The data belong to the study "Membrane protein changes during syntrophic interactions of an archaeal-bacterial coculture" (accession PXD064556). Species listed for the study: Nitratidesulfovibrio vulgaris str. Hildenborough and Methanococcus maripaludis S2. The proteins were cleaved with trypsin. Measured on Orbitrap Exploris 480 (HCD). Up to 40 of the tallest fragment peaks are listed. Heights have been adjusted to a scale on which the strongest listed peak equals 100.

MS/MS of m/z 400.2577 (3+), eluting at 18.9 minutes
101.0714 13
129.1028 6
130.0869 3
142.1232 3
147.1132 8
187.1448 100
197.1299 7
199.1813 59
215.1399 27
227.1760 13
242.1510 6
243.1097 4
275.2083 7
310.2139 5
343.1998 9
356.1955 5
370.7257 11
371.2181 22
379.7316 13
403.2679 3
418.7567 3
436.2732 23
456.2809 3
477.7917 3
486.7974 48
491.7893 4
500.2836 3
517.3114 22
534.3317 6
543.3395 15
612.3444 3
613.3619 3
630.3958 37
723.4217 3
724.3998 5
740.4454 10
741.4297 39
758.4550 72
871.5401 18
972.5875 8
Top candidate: IITIQLNQKK
P(correct): 99%
Chemical formula: C54H99N15O15; Precursor mass error: +5.6 ppm; Bonds covered: 9 of 9; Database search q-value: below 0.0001; From protein: Oligopeptide/dipeptide ABC transporter, periplasmic oligopeptide/dipeptide-binding protein (DVU_0169, Q72FP4); Observed mass: 1197.751 Da; Residues the ladder does not order: none
Explained peaks:
| m/z | ion |
|---|---|
| 101.0714 | immonium Q |
| 129.1028 | y1-H2O |
| 130.0869 | y1-NH3 |
| 147.1132 | y1 |
| 187.1448 | int. IT-CO |
| 197.1299 | int. IT-H2O |
| 199.1813 | a2 |
| 215.1399 | int. IT |
| 227.1760 | b2 |
| 242.1510 | int. IQ |
| 243.1097 | int. NQ |
| 275.2083 | y2 |
| 310.2139 | b3-H2O |
| 343.1998 | int. TIQ |
| 356.1955 | int. QLN |
| 371.2181 | y6-NH3++ |
| 379.7316 | y6++ |
| 403.2679 | y3 |
| 436.2732 | y7++ |
| 456.2809 | int. ITIQ |
| 477.7917 | y8-H2O++ |
| 486.7974 | y8++ |
| 500.2836 | y4-NH3 |
| 517.3114 | y4 |
| 534.3317 | y9-H2O++ |
| 543.3395 | y9++ |
| 630.3958 | y5 |
| 741.4297 | y6-NH3 |
| 758.4550 | y6 |
| 871.5401 | y7 |
| 972.5875 | y8 |